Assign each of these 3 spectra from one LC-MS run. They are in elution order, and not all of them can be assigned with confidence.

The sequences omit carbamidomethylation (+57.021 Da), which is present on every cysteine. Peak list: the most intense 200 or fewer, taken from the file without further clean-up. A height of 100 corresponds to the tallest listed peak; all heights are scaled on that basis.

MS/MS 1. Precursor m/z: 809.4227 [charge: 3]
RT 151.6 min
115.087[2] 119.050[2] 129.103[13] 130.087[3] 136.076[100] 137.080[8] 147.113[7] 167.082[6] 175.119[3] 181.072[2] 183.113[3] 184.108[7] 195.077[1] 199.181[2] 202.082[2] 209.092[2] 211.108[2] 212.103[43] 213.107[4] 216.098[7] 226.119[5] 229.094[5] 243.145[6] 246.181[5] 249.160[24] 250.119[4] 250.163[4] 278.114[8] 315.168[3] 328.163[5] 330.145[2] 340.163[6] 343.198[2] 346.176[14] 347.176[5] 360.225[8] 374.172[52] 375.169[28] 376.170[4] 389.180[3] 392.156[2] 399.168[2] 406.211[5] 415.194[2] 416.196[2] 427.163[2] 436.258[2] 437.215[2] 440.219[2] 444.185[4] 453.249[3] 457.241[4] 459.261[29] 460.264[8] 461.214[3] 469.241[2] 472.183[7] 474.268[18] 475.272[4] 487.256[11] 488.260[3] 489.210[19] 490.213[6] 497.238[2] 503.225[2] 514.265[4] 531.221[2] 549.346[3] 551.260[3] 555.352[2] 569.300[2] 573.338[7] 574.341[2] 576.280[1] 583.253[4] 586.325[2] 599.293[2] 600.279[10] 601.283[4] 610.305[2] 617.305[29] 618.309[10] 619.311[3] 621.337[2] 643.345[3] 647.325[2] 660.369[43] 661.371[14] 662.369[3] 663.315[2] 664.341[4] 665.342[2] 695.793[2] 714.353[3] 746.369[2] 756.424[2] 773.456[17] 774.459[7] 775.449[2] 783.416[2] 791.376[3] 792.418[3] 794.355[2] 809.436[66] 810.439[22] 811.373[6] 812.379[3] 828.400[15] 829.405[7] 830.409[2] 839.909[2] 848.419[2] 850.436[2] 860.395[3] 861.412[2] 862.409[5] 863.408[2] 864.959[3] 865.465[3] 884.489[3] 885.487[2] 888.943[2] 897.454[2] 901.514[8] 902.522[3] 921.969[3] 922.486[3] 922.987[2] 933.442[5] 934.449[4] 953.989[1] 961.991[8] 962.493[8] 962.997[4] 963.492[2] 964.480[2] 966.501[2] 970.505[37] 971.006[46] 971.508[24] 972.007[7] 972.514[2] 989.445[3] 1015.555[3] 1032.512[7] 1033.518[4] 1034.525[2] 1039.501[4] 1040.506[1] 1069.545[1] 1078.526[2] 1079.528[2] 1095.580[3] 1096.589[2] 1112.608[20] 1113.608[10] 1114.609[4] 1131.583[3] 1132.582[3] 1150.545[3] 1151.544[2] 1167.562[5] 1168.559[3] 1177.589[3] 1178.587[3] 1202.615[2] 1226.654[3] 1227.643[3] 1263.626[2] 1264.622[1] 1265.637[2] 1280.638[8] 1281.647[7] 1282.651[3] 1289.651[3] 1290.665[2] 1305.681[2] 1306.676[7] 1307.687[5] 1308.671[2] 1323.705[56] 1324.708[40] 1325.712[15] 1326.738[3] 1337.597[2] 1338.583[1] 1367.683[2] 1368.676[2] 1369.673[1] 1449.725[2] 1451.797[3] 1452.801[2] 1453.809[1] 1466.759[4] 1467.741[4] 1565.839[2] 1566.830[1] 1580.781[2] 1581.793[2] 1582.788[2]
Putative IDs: {"[-17.0265]-QVYIPNYNKPNPNQISVNNVK": "high, 99%"}
Mass error: +3.0 ppm
Intensity explained: 69%
Backbone bonds with an ion: 18 of 20
From protein: Metastasis-associated protein MTA1 (MTA1, Q13330)
Neutral mass: 2425.246 Da
Explained peaks: 129.10 y1-H2O, 130.09 y1-NH3, 136.08 immonium Y, 137.08 immonium Y M+1, 147.11 y1, 183.11 a2, 184.11 internal PN-CO, 211.11 b2, 212.10 internal PN, 213.11 internal PN M+1, 229.09 internal NN, 243.15 internal NK, 246.18 y2, 250.12 internal NY-CO, 278.11 internal NY, 328.16 internal VNN, 340.16 internal PNQ, 343.20 y3-NH3, 346.18 a3, 347.18 a3 M+1, 360.23 y3, 374.17 b3, 375.17 internal PNY, 376.17 internal PNY M+1, 392.16 internal NYN, 406.21 internal YNK, 415.19 internal SVNN, 453.25 internal PNQI, 457.24 y4-NH3, 459.26 a4, 460.26 a4 M+1, 469.24 b4-H2O, 474.27 y4, 475.27 y4 M+1, 487.26 b4, 488.26 b4 M+1, 489.21 internal PNYN, 490.21 internal PNYN M+1, 551.26 internal PNPNQ, 573.34 y5, 574.34 y5 M+1, 617.31 internal PNYNK, 618.31 internal PNYNK M+1, 619.31 internal PNYNK M+2, 643.35 y6-NH3, 660.37 y6, 661.37 y6 M+1, 662.37 y6 M+2, 664.34 internal PNPNQI, 665.34 internal PNPNQI M+1, 714.35 internal PNYNKP, 756.42 y7-NH3, 773.46 y7, 774.46 y7 M+1, 861.41 b7, 864.96 y15++, 865.47 y15++ M+1, 884.49 y8-NH3, 885.49 y8-NH3 M+1, 901.51 y8, 902.52 y8 M+1, 961.99 y17-NH3++, 962.49 y17-NH3++ M+1, 963.00 y17-NH3++ M+2, 963.49 y17-NH3++ M+3, 970.51 y17++, 971.01 y17++ M+1, 971.51 y17++ M+2, 972.01 y17++ M+3, 1015.56 y9, 1095.58 y10-NH3, 1096.59 y10-NH3 M+1, 1112.61 y10, 1113.61 y10 M+1, 1114.61 y10 M+2, 1226.65 y11, 1306.68 y12-NH3, 1307.69 y12-NH3 M+1, 1323.71 y12, 1324.71 y12 M+1, 1325.71 y12 M+2, 1451.80 y13, 1452.80 y13 M+1, 1453.81 y13 M+2, 1565.84 y14, 1566.83 y14 M+1

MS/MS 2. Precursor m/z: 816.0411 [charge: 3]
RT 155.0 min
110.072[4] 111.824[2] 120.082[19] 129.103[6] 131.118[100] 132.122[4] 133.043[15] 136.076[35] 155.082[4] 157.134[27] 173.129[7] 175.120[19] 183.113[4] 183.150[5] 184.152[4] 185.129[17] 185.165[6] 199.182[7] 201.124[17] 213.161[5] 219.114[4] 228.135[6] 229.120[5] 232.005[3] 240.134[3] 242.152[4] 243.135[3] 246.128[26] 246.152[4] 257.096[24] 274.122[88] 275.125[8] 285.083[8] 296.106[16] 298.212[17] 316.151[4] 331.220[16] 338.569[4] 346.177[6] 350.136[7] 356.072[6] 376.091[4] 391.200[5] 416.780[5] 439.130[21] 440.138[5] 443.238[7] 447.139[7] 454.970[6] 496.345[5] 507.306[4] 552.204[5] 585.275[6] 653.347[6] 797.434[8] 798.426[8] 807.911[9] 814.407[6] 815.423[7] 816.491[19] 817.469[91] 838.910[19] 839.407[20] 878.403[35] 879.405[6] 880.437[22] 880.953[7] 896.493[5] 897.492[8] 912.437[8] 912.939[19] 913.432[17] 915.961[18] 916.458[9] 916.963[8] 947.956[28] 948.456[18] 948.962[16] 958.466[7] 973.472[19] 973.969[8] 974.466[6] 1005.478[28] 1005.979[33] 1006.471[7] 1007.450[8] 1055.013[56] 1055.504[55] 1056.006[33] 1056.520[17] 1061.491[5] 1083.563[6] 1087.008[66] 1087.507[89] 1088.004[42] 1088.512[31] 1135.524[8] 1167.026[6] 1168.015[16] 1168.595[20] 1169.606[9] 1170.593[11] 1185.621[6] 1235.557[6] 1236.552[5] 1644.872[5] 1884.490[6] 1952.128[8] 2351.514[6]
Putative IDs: {"LCYDAFTENM[+15.9949]AGENQLLERR": "fairly high, 90%"}
Mass error: -1.6 ppm
Intensity explained: 47%
Backbone bonds with an ion: 9 of 19
From protein: DNA-dependent protein kinase catalytic subunit (PRKDC, P78527)
Neutral mass: 2445.101 Da
Explained peaks: 120.08 immonium F, 133.04 immonium C(cam), 136.08 immonium Y, 175.12 y1, 246.13 a2, 274.12 b2, 275.13 b2 M+1, 331.22 y2, 350.14 internal YDA, 439.13 internal CYD, 443.24 y3-NH3, 552.20 b4, 838.91 y14++, 839.41 y14++ M+1, 880.44 y15-CH4SO++, 912.44 y15++, 915.96 y16-CH4SO++, 916.46 y16-CH4SO++ M+1, 916.96 y16-CH4SO++ M+2, 947.96 y16++, 948.46 y16++ M+1, 948.96 y16++ M+2, 973.47 y17-CH4SO++, 973.97 y17-CH4SO++ M+1, 974.47 y17-CH4SO++ M+2, 1005.48 y17++, 1005.98 y17++ M+1, 1087.01 y18++, 1087.51 y18++ M+1, 1088.00 y18++ M+2, 1088.51 y18++ M+3, 1167.03 y19++, 1168.60 y10-NH3, 1169.61 y10-NH3 M+1, 1185.62 y10

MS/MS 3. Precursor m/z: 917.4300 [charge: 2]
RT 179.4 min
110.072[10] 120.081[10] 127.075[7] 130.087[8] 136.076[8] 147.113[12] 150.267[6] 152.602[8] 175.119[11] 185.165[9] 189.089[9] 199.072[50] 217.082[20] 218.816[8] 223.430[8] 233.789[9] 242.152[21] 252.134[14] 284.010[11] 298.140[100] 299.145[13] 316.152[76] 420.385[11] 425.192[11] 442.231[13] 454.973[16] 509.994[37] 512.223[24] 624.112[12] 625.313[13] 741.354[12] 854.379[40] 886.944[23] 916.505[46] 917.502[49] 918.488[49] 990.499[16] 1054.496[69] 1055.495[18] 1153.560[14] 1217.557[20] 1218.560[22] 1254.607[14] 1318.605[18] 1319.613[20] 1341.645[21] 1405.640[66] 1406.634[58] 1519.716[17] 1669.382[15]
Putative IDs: {"ESVLSTYTVNDLSM[+15.9949]MK": "low, 45%", "ESVLSTYTVNDLSMM[+15.9949]K": "low, 45%"}
From protein: Carnosine N-methyltransferase (CARNMT1, Q8N4J0)
Neutral mass: 1832.845 Da
Explained peaks for the leading candidate: 130.09 y1-NH3, 136.08 immonium Y, 147.11 y1, 189.09 a2, 199.07 b2-H2O, 217.08 b2, 298.14 b3-H2O, 299.15 b3-H2O M+1, 316.15 b3, 425.19 y3, 442.23 internal VNDL, 512.22 y4, 625.31 y5, 854.38 y7, 990.50 y9-CH4SO, 1054.50 y9, 1055.50 y9 M+1, 1153.56 y10-CH4SO, 1217.56 y10, 1218.56 y10 M+1, 1254.61 y11-CH4SO, 1318.61 y11, 1319.61 y11 M+1, 1341.65 y12-CH4SO, 1405.64 y12, 1406.63 y12 M+1

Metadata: Derived from Homo sapiens. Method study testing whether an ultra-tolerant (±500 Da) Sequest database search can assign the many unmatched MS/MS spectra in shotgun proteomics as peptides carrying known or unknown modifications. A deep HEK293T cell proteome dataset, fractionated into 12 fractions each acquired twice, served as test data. Conditions of this sample: strain: HEK293T; material: cells; method: Q Exactive, data-dependent MS/MS. Digestion: trypsin. Fragmentation by HCD.